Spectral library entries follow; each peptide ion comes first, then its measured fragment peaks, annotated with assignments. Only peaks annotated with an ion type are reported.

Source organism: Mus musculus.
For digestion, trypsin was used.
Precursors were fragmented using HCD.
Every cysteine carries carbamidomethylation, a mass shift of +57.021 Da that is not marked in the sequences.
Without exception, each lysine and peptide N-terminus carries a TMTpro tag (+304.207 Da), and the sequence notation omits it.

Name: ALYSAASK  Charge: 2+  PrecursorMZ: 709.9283
```
(305.214,233) intact tag
(348.257,131) a1
(376.252,999) b1
(451.320,336) y1
(461.341,75) a2
(489.336,771) b2
(538.352,511) y2
(609.389,499) y3
(624.404,154) a3
(652.399,631) b3
(680.426,402) y4
(700.923,182) p-H2O^2
(721.422,77) b4-H2O
(739.431,454) b4
(749.445,29) y5-H2O
(767.458,838) y5
(782.475,72) a5
(792.456,146) b5-H2O
(810.468,427) b5
(853.513,37) a6
(881.505,598) b6
(930.521,755) y6
(940.543,27) a7
(950.526,51) b7-H2O
(968.537,254) b7
(1043.606,553) y7
```
Certainty: 99%

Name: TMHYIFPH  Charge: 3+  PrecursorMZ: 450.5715
```
(120.081,184) imm F
(136.076,470) imm Y
(156.077,999) y1
(235.119,410) y2-H2O
(245.129,26) FP internal
(249.160,94) YI-CO internal
(253.130,623) y2
(277.156,65) YI internal
(301.130,47) HY internal
(305.214,68) intact tag
(337.685,491) b3^2
(378.267,32) a1
(400.198,124) y3
(406.262,415) b1
(407.205,36) y6^2
(419.216,351) b4^2
(475.758,127) b5^2
(509.308,111) a2
(513.282,40) y4
(519.293,114) b2-H2O
(537.303,895) b2
(561.281,35) HYIF internal
(646.366,67) a3
(674.362,304) b3
(676.346,104) y5
(813.403,29) y6
(837.425,41) b4
```
Certainty: 99%

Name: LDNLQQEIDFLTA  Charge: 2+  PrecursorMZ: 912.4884
```
(120.081,279) imm F
(187.144,36) LT-CO internal
(191.103,91) y2
(197.129,42) LT-H2O internal
(215.139,103) LT internal
(229.118,49) ID internal
(230.114,72) QE-CO internal
(233.165,41) FL-CO internal
(235.108,71) DF-CO internal
(240.098,93) QE-H2O internal
(257.125,83) QQ internal
(258.109,283) QE internal
(261.160,30) FL internal
(263.103,69) DF internal
(286.176,51) y3-H2O
(340.150,70) EID-H2O internal
(358.160,55) EID internal
(362.208,32) FLT internal
(371.193,37) QEI internal
(376.187,50) IDF internal
(386.167,53) QQE internal
(418.299,95) b1
(433.245,27) y4-H2O
(477.235,43) DFLT internal
(486.220,133) QEID internal
(533.326,128) b2
(548.273,26) y5-H2O
(647.369,420) b3
(732.459,68) a4
(760.453,665) b4
(860.517,56) a5
(871.487,33) b5-NH3
(888.512,999) b5
(988.574,27) a6
(999.546,26) b6-NH3
(1016.570,284) b6
(1117.619,29) a7
(1128.586,48) b7-NH3
(1145.613,375) b7
(1258.699,109) b8
(1356.701,28) b9-NH3
(1373.726,283) b9
(1520.796,65) b10
```
Certainty: 99%